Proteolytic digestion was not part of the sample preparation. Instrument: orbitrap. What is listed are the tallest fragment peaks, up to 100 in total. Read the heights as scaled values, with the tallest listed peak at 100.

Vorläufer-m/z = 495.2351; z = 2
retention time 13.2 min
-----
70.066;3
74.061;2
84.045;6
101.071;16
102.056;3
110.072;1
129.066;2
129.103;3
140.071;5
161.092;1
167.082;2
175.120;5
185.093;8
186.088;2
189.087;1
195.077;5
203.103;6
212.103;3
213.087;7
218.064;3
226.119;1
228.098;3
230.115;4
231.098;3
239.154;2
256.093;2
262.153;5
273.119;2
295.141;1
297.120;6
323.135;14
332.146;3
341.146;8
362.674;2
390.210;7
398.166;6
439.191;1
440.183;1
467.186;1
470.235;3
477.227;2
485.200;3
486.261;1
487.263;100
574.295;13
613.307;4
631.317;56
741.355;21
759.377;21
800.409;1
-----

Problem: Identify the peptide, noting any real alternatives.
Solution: ETQGSPGASR, almost certain, 99%

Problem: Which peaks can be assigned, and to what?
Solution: 70.066 -> immonium P | 74.061 -> immonium T | 84.045 -> immonium E-H2O | 101.071 -> immonium Q | 102.056 -> a1 | 129.066 -> GA internal | 167.082 -> SP-H2O internal | 175.120 -> y1 | 185.093 -> SP internal | 186.088 -> QG internal | 203.103 -> a2 | 212.103 -> TQ-H2O internal | 213.087 -> b2-H2O | 226.119 -> PGA internal | 230.115 -> TQ internal | 231.098 -> b2 | 262.153 -> y2 | 273.119 -> QGS internal | 341.146 -> b3-H2O | 390.210 -> y4 | 398.166 -> b4-H2O | 470.235 -> y5-NH3 | 485.200 -> b5-H2O | 487.263 -> y5 | 574.295 -> y6 | 613.307 -> y7-H2O | 631.317 -> y7 | 759.377 -> y8

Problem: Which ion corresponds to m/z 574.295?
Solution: m/z 574.295 is identified as y6, representing the last 6 residues (SPGASR), charge 1+.

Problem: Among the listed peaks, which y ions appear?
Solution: y1, y2, y4, y5, y6, y7 and y8.

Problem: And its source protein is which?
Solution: Zinc finger protein 648 (ZNF648, Q5T619), residues 112 to 121.